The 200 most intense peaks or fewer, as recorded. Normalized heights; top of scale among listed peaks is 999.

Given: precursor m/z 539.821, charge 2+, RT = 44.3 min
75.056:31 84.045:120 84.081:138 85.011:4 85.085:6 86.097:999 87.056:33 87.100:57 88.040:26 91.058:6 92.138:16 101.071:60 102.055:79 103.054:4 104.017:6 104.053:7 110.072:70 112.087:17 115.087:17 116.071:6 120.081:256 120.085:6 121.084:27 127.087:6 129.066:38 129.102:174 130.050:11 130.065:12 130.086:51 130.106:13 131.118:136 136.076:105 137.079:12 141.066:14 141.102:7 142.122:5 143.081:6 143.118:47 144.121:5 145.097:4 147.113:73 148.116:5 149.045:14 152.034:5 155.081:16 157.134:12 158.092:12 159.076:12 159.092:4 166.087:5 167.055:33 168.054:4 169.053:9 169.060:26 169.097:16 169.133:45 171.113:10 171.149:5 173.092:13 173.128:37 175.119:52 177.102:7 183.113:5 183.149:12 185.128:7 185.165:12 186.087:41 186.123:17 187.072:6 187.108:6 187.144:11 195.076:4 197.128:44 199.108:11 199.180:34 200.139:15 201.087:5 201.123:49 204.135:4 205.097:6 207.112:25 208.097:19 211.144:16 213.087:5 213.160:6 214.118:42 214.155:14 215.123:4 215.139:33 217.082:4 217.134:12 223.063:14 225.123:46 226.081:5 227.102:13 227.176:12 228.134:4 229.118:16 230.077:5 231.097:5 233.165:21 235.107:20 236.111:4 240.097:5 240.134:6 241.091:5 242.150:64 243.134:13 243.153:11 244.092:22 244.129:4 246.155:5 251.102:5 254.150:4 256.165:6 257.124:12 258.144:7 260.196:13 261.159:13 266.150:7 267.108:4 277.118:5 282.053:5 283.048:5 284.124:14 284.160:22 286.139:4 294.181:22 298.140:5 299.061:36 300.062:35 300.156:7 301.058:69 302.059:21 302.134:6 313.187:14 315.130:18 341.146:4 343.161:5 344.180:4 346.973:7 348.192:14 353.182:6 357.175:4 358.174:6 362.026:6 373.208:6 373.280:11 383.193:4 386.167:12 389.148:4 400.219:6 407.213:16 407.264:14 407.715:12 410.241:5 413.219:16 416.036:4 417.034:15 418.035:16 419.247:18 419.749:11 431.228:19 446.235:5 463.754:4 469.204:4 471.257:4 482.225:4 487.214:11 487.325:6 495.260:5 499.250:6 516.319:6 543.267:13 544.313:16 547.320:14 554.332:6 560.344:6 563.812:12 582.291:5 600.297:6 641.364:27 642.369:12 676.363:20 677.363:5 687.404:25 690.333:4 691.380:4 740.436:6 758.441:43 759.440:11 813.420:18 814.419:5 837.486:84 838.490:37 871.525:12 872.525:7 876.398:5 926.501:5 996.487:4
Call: LQPVSFLFK (prob. 99%)
PTMs: none; Chemical formula: C54H83N11O12; Matched intensity: 54%; Backbone bonds with an ion: 7 of 8; Precursor neutral mass: 1077.627 Da; Residues the ladder does not order: L1-Q2
Peak assignments: 84.045 immonium Q-NH3; 84.081 immonium K-NH3; 85.085 immonium K-NH3 M+1; 86.097 immonium L/I; 87.100 immonium L/I M+1; 101.071 immonium Q; 120.081 immonium F; 121.084 immonium F M+1; 129.102 y1-H2O; 130.086 y1-NH3; 147.113 y1; 148.116 y1 M+1; 169.097 internal VS-H2O; 169.133 internal PV-CO; 187.108 internal VS; 197.128 internal PV; 207.112 internal SF-CO; 214.155 a2; 225.123 b2-NH3; 233.165 internal FL-CO; 235.107 internal SF; 236.111 internal SF M+1; 242.150 b2; 243.153 b2 M+1; 261.159 internal FL; 266.150 internal PVS-H2O; 284.160 internal PVS; 294.181 y2; 348.192 internal SFL; 407.264 y3; 410.241 y7-H2O++; 419.247 y7++; 419.749 y7++ M+1; 431.228 internal PVSF; 495.260 internal SFLF; 544.313 internal PVSFL; 554.332 y4; 641.364 y5; 642.369 y5 M+1; 691.380 internal PVSFLF; 740.436 y6; 837.486 y7; 838.490 y7 M+1

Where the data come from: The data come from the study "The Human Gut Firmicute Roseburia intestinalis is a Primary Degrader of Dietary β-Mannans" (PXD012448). The sample was obtained from Roseburia intestinalis L1-82. Mid-exponential cultures; bead-beating lysis, TCA precipitation, SDS-PAGE cut into five slices, in-gel tryptic digestion, C18 ZipTip desalting; nanoLC-MS/MS on Q Exactive; MaxQuant label-free quantification. The sample: strain: L1-82; genome: PRJNA30005; medium: YCFA with 0.5% glucose; time: mid-exponential phase. The digestion used trypsin. Instrument used: Q Exactive. Fragmentation used: HCD.